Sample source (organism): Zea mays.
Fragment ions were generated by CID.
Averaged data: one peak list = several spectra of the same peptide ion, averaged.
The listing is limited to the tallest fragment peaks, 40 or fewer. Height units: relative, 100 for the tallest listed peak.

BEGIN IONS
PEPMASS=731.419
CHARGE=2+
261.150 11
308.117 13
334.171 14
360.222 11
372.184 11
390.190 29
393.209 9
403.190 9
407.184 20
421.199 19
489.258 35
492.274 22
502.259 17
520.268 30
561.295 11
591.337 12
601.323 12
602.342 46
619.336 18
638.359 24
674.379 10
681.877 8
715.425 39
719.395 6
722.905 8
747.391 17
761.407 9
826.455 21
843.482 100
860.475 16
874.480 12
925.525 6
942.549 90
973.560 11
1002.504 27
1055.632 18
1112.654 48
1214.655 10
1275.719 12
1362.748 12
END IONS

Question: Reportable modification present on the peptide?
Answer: No reportable modification.

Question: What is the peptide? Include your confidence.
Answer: VSYGLVQILVENK (almost certain, 99%)

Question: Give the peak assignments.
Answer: y2 = 261.15, y3 = 390.19, y4 = 489.26, y5 = 602.34, y6 = 715.43, y7 = 843.48, y8 = 942.55, y9 = 1055.63, y10 = 1112.65, y11 = 1275.72, y11(2+) = 638.36, y12 = 1362.75, y12(2+) = 681.88, b4 = 407.18, b5 = 520.27, b6 = 619.34, b7 = 747.39, b8 = 860.48, b9 = 973.56, y3-H2O = 372.18, y7-NH3 = 826.46, y8-NH3 = 925.53, b5-H2O = 502.26, b6-H2O = 601.32, a5 = 492.27, a6 = 591.34, a7 = 719.40, precursor-NH3(2+) = 722.91, internal SYG = 308.12, internal YGL = 334.17, internal SYGL = 421.20

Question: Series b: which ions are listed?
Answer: b4, b5, b6, b7, b8 and b9.

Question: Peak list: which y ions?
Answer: y2, y3, y4, y5, y6, y7, y8, y9, y10, y11 and y12.